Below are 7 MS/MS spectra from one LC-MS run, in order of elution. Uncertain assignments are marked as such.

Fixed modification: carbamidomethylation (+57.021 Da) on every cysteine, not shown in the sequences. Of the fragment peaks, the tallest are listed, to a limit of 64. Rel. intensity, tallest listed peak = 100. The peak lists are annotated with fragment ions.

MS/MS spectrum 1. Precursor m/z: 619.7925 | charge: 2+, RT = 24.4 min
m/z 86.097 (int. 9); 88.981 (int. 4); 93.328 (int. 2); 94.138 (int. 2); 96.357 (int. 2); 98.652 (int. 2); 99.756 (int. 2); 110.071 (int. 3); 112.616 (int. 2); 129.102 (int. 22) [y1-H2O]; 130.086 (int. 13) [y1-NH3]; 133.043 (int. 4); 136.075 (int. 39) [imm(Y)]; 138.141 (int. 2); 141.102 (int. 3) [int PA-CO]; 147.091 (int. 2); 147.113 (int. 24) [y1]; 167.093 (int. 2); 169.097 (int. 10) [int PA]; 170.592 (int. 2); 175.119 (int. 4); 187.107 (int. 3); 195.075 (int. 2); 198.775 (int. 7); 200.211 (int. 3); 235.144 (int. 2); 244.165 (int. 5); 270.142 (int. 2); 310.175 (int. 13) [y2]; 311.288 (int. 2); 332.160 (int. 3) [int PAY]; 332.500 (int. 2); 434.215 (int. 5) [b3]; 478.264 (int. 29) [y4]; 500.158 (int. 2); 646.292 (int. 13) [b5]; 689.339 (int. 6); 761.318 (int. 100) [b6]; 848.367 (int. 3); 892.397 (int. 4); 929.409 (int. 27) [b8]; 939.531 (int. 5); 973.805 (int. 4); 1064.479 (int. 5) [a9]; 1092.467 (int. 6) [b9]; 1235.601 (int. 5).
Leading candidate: NYRPDDPAYK
Est. probability: 99%
Next best: n/a
Modifications: none
Chemical formula: C55H79N15O18
Intensity explained: 75%
Order not fixed by the main ion series: N1-R3, P4-D5, P7-A8

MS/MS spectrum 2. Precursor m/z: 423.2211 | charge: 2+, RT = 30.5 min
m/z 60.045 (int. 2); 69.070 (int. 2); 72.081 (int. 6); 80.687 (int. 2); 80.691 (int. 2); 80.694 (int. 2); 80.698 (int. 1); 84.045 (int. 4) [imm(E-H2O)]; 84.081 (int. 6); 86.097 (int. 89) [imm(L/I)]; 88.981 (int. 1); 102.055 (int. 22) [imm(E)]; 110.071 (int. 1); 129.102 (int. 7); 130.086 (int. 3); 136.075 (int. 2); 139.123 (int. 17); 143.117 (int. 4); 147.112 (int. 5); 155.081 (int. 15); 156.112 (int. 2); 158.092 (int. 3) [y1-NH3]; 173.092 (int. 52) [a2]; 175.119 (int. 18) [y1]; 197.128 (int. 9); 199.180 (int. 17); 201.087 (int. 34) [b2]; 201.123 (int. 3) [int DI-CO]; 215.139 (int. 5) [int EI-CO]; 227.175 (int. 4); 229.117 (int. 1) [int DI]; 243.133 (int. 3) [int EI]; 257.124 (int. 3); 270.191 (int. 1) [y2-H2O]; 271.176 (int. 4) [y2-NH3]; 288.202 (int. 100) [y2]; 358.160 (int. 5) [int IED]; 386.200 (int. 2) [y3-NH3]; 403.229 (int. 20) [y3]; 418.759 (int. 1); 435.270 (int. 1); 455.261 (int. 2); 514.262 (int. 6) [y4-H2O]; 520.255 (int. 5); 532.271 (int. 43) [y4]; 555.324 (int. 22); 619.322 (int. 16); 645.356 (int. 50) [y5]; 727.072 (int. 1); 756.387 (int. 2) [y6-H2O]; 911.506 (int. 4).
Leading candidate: AEIEDIR
Est. probability: 99%
Next best: n/a
Modifications: none
Chemical formula: C35H60N10O14
Intensity explained: 74%
Order not fixed by the main ion series: A1-E2

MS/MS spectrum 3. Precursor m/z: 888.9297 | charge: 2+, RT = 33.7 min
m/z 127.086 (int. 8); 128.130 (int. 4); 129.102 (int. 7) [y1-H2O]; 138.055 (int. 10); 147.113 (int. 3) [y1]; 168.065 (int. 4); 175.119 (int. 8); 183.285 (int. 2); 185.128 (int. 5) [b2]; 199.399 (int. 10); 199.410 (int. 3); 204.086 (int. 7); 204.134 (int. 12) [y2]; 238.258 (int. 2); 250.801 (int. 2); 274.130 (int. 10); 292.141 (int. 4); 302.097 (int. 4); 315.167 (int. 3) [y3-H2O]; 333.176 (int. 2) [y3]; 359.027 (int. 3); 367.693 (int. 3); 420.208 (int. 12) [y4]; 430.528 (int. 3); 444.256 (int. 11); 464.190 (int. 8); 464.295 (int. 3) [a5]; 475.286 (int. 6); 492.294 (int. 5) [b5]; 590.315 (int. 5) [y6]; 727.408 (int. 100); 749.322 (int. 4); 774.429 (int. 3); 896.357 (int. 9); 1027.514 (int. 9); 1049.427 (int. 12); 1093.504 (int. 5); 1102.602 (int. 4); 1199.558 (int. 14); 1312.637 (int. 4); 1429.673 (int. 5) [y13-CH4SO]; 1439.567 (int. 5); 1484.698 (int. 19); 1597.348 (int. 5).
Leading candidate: LAVAHQEM[Oxidation]QYGISEGK
Est. probability: 90%
Next best: n/a
Modifications: oxidation on M8
Chemical formula: C76H121N21O26S
Intensity explained: 17%
Order not fixed by the main ion series: L1-A2, V3-H5, Q6-Y10, G11-I12

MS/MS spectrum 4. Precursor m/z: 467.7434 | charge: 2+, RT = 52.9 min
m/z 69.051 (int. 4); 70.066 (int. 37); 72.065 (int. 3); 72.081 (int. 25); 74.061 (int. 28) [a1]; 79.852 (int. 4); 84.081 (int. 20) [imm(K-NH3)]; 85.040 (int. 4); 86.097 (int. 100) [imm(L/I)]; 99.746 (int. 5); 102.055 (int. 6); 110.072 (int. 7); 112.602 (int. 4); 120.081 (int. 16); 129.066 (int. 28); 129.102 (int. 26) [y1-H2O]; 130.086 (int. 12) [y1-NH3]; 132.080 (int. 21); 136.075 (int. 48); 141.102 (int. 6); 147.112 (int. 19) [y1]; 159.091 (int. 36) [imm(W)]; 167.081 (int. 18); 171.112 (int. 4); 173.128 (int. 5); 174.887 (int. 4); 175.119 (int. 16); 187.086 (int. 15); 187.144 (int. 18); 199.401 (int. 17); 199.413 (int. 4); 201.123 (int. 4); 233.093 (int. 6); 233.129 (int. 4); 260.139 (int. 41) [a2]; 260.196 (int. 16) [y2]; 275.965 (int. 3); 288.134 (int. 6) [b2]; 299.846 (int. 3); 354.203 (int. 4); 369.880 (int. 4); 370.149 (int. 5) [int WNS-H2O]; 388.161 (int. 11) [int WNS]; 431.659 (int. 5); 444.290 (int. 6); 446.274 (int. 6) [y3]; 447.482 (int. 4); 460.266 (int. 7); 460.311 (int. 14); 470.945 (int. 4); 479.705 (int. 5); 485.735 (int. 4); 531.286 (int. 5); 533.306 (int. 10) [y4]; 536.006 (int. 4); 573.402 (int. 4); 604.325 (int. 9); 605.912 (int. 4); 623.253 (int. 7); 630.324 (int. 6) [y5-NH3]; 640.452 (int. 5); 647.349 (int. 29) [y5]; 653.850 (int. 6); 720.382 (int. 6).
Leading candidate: TWNSWLK
Est. probability: 99%
Next best: n/a
Modifications: none
Chemical formula: C45H63N11O11
Intensity explained: 46%
Order not fixed by the main ion series: T1-W2

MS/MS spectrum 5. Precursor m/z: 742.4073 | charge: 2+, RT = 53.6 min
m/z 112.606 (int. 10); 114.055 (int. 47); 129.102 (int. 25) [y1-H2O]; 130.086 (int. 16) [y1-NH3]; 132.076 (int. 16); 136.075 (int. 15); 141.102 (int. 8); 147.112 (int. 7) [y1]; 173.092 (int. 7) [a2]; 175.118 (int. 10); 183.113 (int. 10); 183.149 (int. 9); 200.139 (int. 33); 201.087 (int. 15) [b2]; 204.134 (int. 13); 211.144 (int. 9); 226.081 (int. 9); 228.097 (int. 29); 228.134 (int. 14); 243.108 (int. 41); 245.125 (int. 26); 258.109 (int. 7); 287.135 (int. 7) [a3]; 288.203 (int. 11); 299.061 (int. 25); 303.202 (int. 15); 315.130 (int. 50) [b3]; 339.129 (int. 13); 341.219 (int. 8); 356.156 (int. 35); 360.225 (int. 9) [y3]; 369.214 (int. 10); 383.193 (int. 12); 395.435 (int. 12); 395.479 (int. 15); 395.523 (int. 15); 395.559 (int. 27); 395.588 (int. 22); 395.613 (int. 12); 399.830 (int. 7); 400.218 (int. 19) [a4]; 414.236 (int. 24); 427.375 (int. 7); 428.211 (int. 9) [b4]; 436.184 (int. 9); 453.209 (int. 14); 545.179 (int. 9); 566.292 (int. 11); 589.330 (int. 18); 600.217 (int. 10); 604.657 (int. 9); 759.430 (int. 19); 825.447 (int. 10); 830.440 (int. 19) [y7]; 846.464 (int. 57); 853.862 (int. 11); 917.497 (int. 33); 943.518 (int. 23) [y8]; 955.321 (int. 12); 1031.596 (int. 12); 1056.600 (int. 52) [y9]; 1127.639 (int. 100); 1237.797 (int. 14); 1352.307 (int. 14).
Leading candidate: AENILLDQNLNVK
Est. probability: 99%
Next best: n/a
Modifications: none
Chemical formula: C64H110N18O22
Intensity explained: 22%
Order not fixed by the main ion series: A1-E2, D7-L10, N11-V12

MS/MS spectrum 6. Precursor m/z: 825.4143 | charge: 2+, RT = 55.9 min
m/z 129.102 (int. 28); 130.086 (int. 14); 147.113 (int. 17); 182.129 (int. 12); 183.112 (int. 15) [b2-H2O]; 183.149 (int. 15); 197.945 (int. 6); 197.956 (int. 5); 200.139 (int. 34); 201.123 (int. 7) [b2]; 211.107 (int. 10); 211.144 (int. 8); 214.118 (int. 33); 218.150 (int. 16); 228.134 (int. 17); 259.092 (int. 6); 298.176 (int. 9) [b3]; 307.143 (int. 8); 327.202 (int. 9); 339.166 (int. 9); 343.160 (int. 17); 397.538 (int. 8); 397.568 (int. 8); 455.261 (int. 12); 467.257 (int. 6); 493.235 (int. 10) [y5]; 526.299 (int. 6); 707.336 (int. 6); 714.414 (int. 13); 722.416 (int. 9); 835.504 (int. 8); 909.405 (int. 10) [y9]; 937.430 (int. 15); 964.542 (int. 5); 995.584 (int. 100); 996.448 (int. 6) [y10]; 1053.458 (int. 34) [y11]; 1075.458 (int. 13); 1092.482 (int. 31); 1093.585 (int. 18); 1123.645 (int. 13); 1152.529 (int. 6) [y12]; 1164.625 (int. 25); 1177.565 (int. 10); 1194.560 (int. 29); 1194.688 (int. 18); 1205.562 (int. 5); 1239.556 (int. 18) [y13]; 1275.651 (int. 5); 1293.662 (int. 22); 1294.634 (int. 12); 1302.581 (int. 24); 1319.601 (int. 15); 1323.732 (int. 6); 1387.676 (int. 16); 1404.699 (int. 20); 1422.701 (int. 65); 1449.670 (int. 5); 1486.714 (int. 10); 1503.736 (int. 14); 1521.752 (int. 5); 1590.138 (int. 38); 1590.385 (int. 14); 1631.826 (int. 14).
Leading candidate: SIPLSVGSGIMDSGSSR
Est. probability: 90%
Next best: n/a
Modifications: none
Chemical formula: C67H116N20O26S
Intensity explained: 11%
Order not fixed by the main ion series: S1-I2, G9-D12, S13-R17

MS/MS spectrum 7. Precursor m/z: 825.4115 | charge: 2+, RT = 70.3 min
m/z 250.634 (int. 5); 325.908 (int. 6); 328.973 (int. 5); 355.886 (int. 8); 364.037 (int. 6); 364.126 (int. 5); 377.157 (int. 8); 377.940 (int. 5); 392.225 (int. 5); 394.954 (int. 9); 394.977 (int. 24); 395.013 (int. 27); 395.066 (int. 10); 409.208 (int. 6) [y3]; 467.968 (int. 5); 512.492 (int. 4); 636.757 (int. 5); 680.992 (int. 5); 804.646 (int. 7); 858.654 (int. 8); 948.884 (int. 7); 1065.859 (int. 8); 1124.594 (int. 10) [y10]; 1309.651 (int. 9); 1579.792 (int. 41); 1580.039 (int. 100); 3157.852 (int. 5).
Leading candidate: DPQGQFVGEALVDFK
Est. probability: 60%
Next best: n/a

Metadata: The biological material was derived from Schistosoma mansoni. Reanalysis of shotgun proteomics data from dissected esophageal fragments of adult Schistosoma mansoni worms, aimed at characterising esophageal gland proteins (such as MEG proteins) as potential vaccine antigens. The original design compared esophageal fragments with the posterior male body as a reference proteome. Sample conditions: material: esophageal fragment of adult worm; time: adult, 45 days after mouse infection. Proteolysis was carried out with trypsin. Run on Q Exactive HF.